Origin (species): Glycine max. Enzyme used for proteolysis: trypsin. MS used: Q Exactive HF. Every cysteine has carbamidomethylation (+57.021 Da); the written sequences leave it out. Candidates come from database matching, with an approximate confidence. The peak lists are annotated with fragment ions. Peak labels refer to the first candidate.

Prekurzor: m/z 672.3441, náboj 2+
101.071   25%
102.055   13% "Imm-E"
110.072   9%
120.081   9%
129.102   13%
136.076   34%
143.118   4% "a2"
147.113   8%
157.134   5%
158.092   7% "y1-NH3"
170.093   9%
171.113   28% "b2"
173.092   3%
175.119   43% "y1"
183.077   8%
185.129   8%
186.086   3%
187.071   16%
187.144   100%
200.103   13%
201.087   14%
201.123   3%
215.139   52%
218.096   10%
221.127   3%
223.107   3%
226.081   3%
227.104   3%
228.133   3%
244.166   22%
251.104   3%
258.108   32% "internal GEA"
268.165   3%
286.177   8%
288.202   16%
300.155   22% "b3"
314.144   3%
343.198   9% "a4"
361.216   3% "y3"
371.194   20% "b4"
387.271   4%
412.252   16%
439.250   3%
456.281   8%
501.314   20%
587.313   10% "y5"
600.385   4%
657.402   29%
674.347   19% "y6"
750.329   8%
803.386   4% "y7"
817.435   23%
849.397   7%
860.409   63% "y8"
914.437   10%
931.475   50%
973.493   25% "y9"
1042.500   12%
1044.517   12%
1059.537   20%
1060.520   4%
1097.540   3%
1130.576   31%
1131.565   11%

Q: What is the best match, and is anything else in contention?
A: LGEALGESPESVR
Estimated confidence: 0.99

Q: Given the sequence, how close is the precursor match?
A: theoretical_mz=672.3437; error=+0.6 ppm.

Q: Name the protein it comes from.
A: SIS domain-containing protein (LOC100792301, I1LDT1), residues 186 to 198.

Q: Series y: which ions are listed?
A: y1, y3, y5, y6, y7, y8 and y9.